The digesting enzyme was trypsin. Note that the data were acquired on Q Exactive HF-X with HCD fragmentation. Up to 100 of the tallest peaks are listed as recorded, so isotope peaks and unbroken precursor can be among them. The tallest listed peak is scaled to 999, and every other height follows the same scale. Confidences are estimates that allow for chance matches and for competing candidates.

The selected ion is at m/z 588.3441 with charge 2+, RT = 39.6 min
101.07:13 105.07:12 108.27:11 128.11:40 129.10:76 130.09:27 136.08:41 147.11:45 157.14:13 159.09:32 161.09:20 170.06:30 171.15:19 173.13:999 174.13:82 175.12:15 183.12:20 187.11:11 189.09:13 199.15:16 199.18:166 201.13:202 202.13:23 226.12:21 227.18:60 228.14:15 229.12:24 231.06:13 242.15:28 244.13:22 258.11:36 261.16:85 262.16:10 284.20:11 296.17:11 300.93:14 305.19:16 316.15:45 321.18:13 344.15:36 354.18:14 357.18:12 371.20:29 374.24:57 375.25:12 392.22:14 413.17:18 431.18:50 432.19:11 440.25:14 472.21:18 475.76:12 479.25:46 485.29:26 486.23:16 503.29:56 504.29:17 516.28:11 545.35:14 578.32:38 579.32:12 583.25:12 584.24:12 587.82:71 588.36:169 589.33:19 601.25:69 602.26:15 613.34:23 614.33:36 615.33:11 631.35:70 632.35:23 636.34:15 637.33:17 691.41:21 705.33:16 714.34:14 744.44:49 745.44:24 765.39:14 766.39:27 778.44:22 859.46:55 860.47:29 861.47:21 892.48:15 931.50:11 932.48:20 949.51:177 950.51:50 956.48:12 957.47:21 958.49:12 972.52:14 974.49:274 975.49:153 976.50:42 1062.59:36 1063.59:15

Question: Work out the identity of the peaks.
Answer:
- 147.11: y1
- 321.18: y3
- 392.22: y4
- 479.25: y5
- 578.32: y6
- 691.41: y7
- 778.44: y8
- 892.48: y9
- 949.51: y10
- 1062.59: y11
- 227.18: b2
- 284.20: b3
- 129.10: y1-H2O
- 130.09: y1-NH3
- 931.50: y10-H2O
- 932.48: y10-NH3
- 199.18: a2
- 579.32: y6 isotope
- 950.51: y10 isotope
- 1063.59: y11 isotope

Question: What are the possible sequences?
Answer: ILGNSLVSASSK [0.99]
Probably mixed in: SIDDIQELNK, charge 2, m/z 587.81; its peaks: b2 201.13, y2 261.16, b3 316.15, y3 374.24, b4 431.18, y4 503.29, y5 631.35, y6 744.44, y7 859.46, y8 974.49